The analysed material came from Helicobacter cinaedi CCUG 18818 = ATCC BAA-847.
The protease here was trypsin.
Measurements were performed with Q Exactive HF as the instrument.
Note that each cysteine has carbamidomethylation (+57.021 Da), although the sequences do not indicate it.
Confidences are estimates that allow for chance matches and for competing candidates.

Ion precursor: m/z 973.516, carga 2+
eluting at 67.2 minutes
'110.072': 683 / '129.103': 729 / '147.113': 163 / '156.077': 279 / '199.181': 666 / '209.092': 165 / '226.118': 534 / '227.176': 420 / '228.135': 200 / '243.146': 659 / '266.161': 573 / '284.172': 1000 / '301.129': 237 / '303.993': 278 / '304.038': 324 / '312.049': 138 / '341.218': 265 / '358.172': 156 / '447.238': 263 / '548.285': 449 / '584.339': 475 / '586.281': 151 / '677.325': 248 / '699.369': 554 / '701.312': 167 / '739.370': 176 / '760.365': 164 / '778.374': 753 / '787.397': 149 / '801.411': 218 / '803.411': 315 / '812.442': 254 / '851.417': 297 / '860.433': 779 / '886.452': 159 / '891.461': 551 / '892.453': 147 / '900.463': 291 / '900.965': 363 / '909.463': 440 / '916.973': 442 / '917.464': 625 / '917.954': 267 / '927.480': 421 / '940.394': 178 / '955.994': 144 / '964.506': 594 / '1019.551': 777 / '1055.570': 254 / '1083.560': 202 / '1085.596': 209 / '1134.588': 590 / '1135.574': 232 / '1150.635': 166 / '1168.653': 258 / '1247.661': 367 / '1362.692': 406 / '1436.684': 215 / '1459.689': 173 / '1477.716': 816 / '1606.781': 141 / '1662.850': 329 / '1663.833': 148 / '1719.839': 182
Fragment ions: 147.113 y1 +K; 284.172 y2 +H; 447.238 y3 +Y; 548.285 y4 +T; 677.325 y5 +E; 778.374 y6 +T; 891.461 y7 +I; 1019.551 y8 +K; 1134.588 y9 +D; 1247.661 y10 +I; 1362.692 y11 +D; 1477.716 y12 +D; 739.370 y12 2+; 803.411 y13 2+ +K; 1719.839 y14 +N; 860.433 y14 2+; 916.973 y15 2+ +L; 227.176 b2 +IL; 341.218 b3 +N; 584.339 b5 +KD; 699.369 b6 +D; 812.442 b7 +I; 927.480 b8 +D; 1055.570 b9 +K; 1168.653 b10 +I; 1662.850 b14; 900.463 b15 2+ +H; 129.103 y1-H2O; 266.161 y2-H2O; 760.365 y6-H2O; 1459.689 y12-H2O; 851.417 y14-H2O 2+; 909.463 b8-H2O; 1150.635 b10-H2O; 199.181 a2; 964.506 prec-H2O 2+; 228.135 internal LN; 243.146 internal NK; 301.129 internal YH; 358.172 internal NKD; 110.072 Imm-H; 900.965 b15 2+ M+1
Leading candidate: ILNKDDIDKITETYHK
Assignment confidence: 0.99
PTMs: none
Formula: C86H140N22O29
Bonds covered: 15 of 15
Source protein: site-specific DNA-methyltransferase (adenine-specific) (HCBAA847_2281, A0AAI8MQF9)
Location: 400-415
Protein's organism: Helicobacter cinaedi
Measured neutral mass: 1945.017 Da
Order not fixed by the main ion series: none